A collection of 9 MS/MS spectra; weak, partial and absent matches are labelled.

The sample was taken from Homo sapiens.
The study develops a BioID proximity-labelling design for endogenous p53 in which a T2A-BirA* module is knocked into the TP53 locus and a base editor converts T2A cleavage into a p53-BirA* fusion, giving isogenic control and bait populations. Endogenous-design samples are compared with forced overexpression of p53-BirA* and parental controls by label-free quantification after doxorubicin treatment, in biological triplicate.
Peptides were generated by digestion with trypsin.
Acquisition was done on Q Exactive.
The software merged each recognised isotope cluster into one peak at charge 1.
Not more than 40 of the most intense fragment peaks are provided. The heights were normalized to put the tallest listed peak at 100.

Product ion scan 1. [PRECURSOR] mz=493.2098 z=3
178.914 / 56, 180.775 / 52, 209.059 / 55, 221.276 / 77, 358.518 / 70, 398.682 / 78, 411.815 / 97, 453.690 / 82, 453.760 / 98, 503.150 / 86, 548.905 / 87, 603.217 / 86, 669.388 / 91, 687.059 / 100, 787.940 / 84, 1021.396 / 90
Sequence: none found

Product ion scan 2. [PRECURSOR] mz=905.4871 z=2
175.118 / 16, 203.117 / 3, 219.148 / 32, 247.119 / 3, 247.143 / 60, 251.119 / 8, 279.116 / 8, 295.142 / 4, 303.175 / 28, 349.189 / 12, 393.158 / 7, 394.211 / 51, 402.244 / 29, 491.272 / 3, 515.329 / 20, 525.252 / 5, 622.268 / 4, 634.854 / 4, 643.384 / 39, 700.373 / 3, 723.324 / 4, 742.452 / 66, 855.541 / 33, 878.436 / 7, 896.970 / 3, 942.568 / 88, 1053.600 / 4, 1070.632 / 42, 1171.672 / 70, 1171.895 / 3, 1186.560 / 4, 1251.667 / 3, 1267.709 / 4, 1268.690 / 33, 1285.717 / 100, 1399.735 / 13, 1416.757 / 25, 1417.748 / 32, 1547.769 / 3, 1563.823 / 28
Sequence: VFFMNTQSIVQLVQR
Estimated confidence: almost certain
Competing matches: none found
Precursor mass error: -0.6 ppm
Protein: Acetyl-CoA carboxylase 1 (ACACA, Q13085)
Position in protein: 960-974
Peptide ends: one end was not made by the enzyme
Identified fragments:
  175.12 y1
  219.15 a2
  247.14 b2
  251.12 int(FM-CO)
  279.12 int(FM)
  295.14 int(FF)
  303.18 y2
  393.16 int(FMN)
  394.21 b3
  402.24 y3
  515.33 y4
  525.25 b4
  622.27 b5-NH3
  634.85 y11-NH3 2+
  643.38 y5
  700.37 y12-NH3 2+
  742.45 y6
  855.54 y7
  896.97 prec-NH3 2+
  942.57 y8
  1053.60 y9-NH3
  1070.63 y9
  1171.67 y10
  1267.71 y11-H2O
  1268.69 y11-NH3
  1285.72 y11
  1399.74 y12-NH3
  1416.76 y12
  1417.75 y12 isotope
  1563.82 y13

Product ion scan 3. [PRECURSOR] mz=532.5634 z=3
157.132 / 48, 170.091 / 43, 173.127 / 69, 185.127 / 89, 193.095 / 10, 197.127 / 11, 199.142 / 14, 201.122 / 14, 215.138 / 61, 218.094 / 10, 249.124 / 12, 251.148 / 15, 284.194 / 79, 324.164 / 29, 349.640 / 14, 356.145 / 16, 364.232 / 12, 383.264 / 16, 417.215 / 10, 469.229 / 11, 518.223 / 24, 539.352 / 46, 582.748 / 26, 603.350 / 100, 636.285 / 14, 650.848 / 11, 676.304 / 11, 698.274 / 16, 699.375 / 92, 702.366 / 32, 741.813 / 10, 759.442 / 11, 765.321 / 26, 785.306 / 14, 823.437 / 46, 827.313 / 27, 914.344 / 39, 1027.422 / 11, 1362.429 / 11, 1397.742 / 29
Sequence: NMSVHLSPC(+305.07)FR
Estimated confidence: about even
Competing matches: none found
Identified fragments:
  218.09 a2
  582.75 y7 2+
  827.31 y4
  914.34 y5
  1027.42 y6

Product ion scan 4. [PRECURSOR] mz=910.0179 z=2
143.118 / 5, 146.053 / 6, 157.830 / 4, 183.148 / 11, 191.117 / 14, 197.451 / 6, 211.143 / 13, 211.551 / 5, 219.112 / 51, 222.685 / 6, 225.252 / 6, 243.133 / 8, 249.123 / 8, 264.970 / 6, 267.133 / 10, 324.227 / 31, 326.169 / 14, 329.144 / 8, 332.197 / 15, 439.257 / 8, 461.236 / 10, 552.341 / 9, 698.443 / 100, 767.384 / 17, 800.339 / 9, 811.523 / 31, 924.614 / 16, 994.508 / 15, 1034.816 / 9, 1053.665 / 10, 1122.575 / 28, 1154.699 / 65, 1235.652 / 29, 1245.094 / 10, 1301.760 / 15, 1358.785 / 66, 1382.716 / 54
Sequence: IPLLFLQNITGFMVGR
Estimated confidence: highly likely
Competing matches: none found
Precursor mass error: -0.7 ppm
Protein: Methylcrotonoyl-CoA carboxylase beta chain, mitochondrial (MCCC2, Q9HCC0)
Position in protein: 396-411
Peptide ends: one end was not made by the enzyme
Identified fragments:
  183.15 a2
  211.14 b2
  324.23 b3
  767.38 y7
  994.51 y9
  1122.58 y10
  1235.65 y11
  1382.72 y12

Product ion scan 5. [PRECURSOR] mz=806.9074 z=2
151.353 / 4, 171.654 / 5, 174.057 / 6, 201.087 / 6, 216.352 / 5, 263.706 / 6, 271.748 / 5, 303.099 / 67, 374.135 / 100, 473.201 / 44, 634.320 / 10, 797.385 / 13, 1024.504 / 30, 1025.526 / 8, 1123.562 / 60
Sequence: not identified

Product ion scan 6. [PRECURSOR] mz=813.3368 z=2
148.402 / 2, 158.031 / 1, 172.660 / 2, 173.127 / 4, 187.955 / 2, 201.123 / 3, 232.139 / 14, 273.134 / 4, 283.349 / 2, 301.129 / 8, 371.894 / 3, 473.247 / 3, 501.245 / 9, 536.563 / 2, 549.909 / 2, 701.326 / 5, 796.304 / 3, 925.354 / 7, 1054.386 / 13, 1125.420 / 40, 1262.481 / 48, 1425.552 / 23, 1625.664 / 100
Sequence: TVYHAEEVQC(+119.00)DGR
Estimated confidence: highly likely
Competing matches: none found
Precursor mass error: -1.2 ppm
Protein: Cysteine and glycine-rich protein 2 (CSRP2, Q16527)
Position in protein: 16-28
Identified fragments:
  173.13 a2
  201.12 b2
  232.14 y2
  273.13 int(YH-CO)
  301.13 int(YH)
  473.25 a4
  501.25 b4
  701.33 b6
  796.30 y6
  925.35 y7
  1054.39 y8
  1125.42 y9
  1262.48 y10
  1425.55 y11
  1625.66 prec

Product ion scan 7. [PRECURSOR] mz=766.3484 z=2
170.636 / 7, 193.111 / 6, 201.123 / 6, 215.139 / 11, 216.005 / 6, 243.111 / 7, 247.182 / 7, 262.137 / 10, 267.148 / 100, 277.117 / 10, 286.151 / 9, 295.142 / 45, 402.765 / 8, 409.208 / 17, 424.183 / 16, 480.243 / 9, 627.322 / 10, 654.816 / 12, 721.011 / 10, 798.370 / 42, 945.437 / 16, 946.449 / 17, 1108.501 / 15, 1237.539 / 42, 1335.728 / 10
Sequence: FFEYFGNFAFDK
Estimated confidence: almost certain
Competing matches: none found
Precursor mass error: +0.2 ppm
Protein: Poly(A) RNA polymerase, mitochondrial (MTPAP, Q9NVV4)
Position in protein: 444-455
Peptide ends: one end was not made by the enzyme
Identified fragments:
  262.14 y2
  267.15 a2
  277.12 int(FE)
  295.14 b2
  409.21 y3
  424.18 b3
  480.24 y4
  798.37 y7
  945.44 y8
  1108.50 y9
  1237.54 y10

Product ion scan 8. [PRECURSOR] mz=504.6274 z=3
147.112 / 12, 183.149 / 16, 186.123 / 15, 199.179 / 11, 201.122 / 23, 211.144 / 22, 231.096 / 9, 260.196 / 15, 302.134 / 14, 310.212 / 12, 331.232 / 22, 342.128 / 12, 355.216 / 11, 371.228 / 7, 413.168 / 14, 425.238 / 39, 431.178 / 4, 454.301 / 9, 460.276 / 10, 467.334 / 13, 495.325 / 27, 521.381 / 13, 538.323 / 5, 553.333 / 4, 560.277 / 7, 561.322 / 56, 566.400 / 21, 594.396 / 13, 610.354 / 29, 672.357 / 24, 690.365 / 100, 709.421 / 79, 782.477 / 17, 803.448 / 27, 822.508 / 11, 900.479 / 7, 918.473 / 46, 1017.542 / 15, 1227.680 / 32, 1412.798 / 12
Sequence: VGKPLVDIETEALK
Estimated confidence: almost certain
Competing matches: none found
Precursor mass error: -0.2 ppm
Protein: Lipoamide acyltransferase component of branched-chain alpha-keto acid dehydrogenase complex, mitochondrial (DBT, P11182)
Position in protein: 131-144
Peptide ends: one end was not made by the enzyme
Identified fragments:
  147.11 y1
  183.15 int(PL-CO)
  186.12 int(GK)
  211.14 int(PL)
  231.10 int(ET)
  260.20 y2
  302.13 int(TEA)
  310.21 int(PLV)
  331.23 y3
  355.22 b7 2+
  425.24 int(PLVD)
  431.18 int(ETEA)
  460.28 y4
  467.33 a5
  495.33 b5
  538.32 int(PLVDI)
  561.32 y5
  566.40 a6
  594.40 b6
  672.36 y6-H2O
  690.37 y6
  709.42 b7
  803.45 y7
  822.51 b8
  918.47 y8
  1017.54 y9
  1227.68 y11
  1412.80 y13

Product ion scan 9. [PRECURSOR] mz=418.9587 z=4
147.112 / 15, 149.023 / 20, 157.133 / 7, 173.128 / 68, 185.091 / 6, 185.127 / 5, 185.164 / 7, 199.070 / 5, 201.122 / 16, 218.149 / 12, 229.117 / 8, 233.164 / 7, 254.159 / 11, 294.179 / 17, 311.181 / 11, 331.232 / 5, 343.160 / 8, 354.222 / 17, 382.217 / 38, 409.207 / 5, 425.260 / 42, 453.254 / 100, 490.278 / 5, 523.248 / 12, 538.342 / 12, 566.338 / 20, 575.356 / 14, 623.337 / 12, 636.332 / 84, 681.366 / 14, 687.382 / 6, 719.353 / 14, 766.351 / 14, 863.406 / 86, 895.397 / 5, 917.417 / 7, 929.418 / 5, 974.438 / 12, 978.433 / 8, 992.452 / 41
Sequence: RPGAALDPGC(+305.07)VLAK
Estimated confidence: highly likely
Competing matches: none found
Precursor mass error: -0.9 ppm
Protein: Acetyl-CoA carboxylase 1 (ACACA, Q13085)
Position in protein: 804-817
Identified fragments:
  147.11 y1
  201.12 y2-NH3
  218.15 y2
  254.16 b2
  311.18 b3
  331.23 y3
  354.22 a4
  382.22 b4
  425.26 a5
  453.25 b5
  538.34 a6
  566.34 b6
  681.37 b7
  895.40 y6
  992.45 y7